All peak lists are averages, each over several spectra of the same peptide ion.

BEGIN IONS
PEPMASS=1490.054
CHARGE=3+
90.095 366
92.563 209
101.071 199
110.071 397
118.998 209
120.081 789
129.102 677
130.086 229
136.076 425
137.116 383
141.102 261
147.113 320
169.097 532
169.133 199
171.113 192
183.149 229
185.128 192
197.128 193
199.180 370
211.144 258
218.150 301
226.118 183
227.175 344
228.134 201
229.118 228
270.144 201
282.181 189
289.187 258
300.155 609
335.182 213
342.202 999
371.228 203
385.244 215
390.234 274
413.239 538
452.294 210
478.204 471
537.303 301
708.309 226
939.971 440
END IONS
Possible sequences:
  ILDAVPAGHDFTPLMTCYLTDSLDPNELERGFNEGVFTAAK (60%)
Assignments: 110.071 immonium H, 120.081 immonium F, 129.102 y1-H2O, 130.086 y1-NH3, 136.076 immonium Y, 141.102 int(PA-CO), 147.113 y1, 169.097 int(PA), 169.133 int(VP-CO), 171.113 int(AV), 183.149 int(PL-CO), 197.128 int(VP), 199.180 a2, 211.144 int(PL), 218.150 y2, 226.118 int(PAG), 227.175 b2, 229.118 int(LD), 289.187 y3, 300.155 int(LDA), 342.202 b3, 385.244 a4, 390.234 y4, 413.239 b4, 478.204 int(PAGHD), 537.303 y5, 939.971 y17(2+)

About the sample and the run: Source organism: Escherichia coli. Peptide fragmentation: HCD.